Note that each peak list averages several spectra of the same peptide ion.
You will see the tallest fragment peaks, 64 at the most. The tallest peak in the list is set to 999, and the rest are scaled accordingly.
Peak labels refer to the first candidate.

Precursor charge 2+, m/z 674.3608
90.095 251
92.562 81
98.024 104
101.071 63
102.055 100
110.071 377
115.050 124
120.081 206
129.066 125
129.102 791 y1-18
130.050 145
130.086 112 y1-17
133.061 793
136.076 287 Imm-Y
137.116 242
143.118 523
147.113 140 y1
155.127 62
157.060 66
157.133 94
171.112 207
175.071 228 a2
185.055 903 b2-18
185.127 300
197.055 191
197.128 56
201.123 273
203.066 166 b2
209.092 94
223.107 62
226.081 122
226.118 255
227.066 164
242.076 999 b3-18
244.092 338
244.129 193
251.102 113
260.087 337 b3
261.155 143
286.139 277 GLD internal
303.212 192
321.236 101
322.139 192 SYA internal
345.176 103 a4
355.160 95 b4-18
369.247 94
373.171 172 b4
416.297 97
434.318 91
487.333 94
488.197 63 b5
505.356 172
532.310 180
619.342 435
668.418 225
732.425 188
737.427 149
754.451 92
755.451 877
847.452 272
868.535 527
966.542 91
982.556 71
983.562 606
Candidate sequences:
- DSGLDISYALR[Label:13C(6)15N(4)]K (0.90)
Modified residues: a heavy SILAC label on R11
Calculated monoisotopic mass: 1346.7069 Da
Order not fixed by the main ion series: D1-S2, I6-R11

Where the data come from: The sample under study is from Escherichia coli. Fragmented using HCD.